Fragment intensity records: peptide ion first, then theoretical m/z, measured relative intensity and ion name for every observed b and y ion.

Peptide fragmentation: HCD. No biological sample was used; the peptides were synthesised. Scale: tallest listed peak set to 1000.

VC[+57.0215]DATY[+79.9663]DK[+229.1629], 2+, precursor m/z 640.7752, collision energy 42
260.1064,190 b2;
375.1333,240 b3;
376.2757,1000 y1;
418.1936,110 y4^2+;
491.3027,540 y2;
734.3323,420 y3;
835.3800,290 y4;
906.4171,190 y5;
1021.4441,140 y6

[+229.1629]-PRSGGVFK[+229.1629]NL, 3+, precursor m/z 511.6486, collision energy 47
132.1019,344 y1;
242.1657,688 b2^2+;
246.1448,188 y2;
285.6817,125 b3^2+;
314.1924,125 b4^2+;
342.7032,1000 b5^2+;
392.2374,531 b6^2+;
465.7716,469 b7^2+;
483.3241,281 b2;
570.3561,62 b3;
603.4027,844 y3;
627.3776,125 b4;
644.4005,94 b8^2+;
684.3990,625 b5;
701.4220,62 b9^2+;
750.4711,562 y4;
783.4675,656 b6;
906.5610,94 y6;
930.5359,969 b7;
963.5825,94 y7;
1050.6145,125 y8

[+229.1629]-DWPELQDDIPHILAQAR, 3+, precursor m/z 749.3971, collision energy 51
175.1190,230 y1;
246.1561,40 y2;
345.1971,1000 b1;
374.2146,50 y3;
404.7430,10 y7^2+;
445.2518,100 y4;
531.2765,550 b2;
558.3358,260 y5;
628.3292,100 b3;
671.4199,190 y6;
757.3718,390 b4;
808.4788,50 y7;
870.4559,40 b5;
905.5316,70 y8;
1018.6156,10 y9;
1113.5414,10 b7;
1228.5684,20 b8

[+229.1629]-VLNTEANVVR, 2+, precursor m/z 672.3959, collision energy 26
175.1190,960 y1;
274.1874,70 y2;
329.2386,1000 b1;
373.2558,50 y3;
442.3227,380 b2;
487.2987,40 y4;
556.3656,180 b3;
558.3358,610 y5;
657.4133,110 b4;
687.3784,70 y6;
786.4559,460 b5;
788.4261,140 y7;
857.4930,120 b6;
902.4690,290 y8;
971.5359,250 b7;
1015.5531,690 y9;
1070.6044,220 b8;
1169.6727,330 b9

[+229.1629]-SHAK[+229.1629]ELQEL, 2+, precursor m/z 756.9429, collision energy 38
132.1019,40 y1;
317.2022,390 b1;
389.2031,20 y3;
441.7817,300 b4^2+;
454.2611,310 b2;
506.3030,1000 b5^2+;
525.2983,210 b3;
562.8450,680 b6^2+;
598.8455,80 y8^2+;
626.8743,940 b7^2+;
691.3956,610 b8^2+;
882.5562,30 b4;
988.5876,120 y6;
1011.5988,80 b5;
1059.6248,160 y7;
1124.6829,50 b6;
1196.6836,150 y8

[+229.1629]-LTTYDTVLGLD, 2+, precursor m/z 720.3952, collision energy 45
134.0448,20 y1;
247.1288,70 y2;
343.2543,290 b1;
444.3019,240 b2;
545.3496,440 b3;
708.4130,200 b4;
823.4399,1000 b5;
924.4876,350 b6;
1023.5560,70 b7

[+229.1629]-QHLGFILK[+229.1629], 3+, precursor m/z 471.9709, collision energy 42
120.0811,610 F immonium;
248.1475,770 b2^2+;
304.6895,260 b3^2+;
333.2003,890 b4^2+;
358.2288,880 b1;
376.2757,700 y1;
406.7345,40 b5^2+;
489.3598,700 y2;
495.2877,1000 b2;
602.4438,140 y3;
608.3718,60 b3;
665.3932,160 b4;
749.5123,30 y4;
806.5338,80 y5;
812.4617,40 b5

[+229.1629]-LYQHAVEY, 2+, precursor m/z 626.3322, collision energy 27
182.0812,20 y1;
311.1237,20 y2;
343.2543,20 b1;
386.2212,790 b4^2+;
410.1922,10 y3;
421.7397,1000 b5^2+;
471.2740,340 b6^2+;
506.3176,50 b2;
535.7952,380 b7^2+;
618.2882,20 y5;
634.3762,490 b3;
771.4351,150 b4;
842.4722,120 b5;
941.5406,40 b6

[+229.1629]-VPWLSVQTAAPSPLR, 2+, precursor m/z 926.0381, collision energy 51
175.1190,798 y1;
288.2030,40 y2;
329.2386,1000 b1;
385.2558,222 y3;
426.2914,121 b2;
472.2878,40 y4;
569.3406,182 y5;
612.3707,202 b3;
640.3777,91 y6;
711.4148,101 y7;
725.4548,71 b4;
812.4625,121 y8;
911.5552,20 b6;
940.5211,20 y9;
1039.6138,30 b7;
1126.6215,40 y11;
1239.7056,20 y12

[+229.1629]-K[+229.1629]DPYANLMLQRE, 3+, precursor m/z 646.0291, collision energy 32
294.2177,12 b1^2+;
351.7312,1000 b2^2+;
400.2575,12 b3^2+;
481.7892,36 b4^2+;
517.3077,24 b5^2+;
574.3292,71 b6^2+;
630.8713,71 b7^2+;
676.3447,36 y5;
696.3915,48 b8^2+;
702.4550,12 b2;
752.9335,24 b9^2+;
789.4287,12 y6;
903.4717,36 y7;
974.5088,24 y8;
1234.6249,214 y10